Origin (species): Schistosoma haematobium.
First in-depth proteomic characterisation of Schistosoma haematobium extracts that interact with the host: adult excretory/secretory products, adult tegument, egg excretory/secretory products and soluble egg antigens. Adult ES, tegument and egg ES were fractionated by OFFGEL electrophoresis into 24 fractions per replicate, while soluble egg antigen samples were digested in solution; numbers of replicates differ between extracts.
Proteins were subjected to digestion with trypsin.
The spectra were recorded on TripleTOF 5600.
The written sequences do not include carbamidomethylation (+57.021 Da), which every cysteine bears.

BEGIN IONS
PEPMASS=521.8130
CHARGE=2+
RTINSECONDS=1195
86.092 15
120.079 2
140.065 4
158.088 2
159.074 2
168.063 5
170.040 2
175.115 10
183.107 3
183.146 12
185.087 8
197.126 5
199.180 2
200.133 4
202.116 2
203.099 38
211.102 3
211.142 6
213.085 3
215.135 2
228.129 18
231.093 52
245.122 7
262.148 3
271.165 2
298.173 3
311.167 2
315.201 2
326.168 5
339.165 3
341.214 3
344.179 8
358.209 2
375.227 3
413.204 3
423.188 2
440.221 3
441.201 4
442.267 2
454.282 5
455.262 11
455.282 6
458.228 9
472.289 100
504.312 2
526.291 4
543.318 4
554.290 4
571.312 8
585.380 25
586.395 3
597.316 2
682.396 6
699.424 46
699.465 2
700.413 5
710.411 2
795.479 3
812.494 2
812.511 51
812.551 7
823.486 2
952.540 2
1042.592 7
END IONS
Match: TEINIPISR
ID confidence: 98%
Competing matches: none in contention
Mods: none
Elemental formula: C45H79N13O15
Monoisotopic mass: 1041.5819 Da
Intensity explained: 61%
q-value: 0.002
Taxon: Schistosoma haematobium
Labelled peaks: {"262.15": "y2", "472.29": "y4", "585.38": "y5", "699.42": "y6", "812.49": "y7", "231.09": "b2", "344.18": "b3", "458.23": "b4", "571.31": "b5", "245.12": "y2-NH3", "358.21": "y3-NH3", "454.28": "y4-H2O", "455.26": "y4-NH3", "682.40": "y6-NH3", "795.48": "y7-NH3", "213.09": "b2-H2O", "326.17": "b3-H2O", "440.22": "b4-H2O", "441.20": "b4-NH3", "554.29": "b5-NH3", "203.10": "a2", "543.32": "a5", "1042.59": "parent"}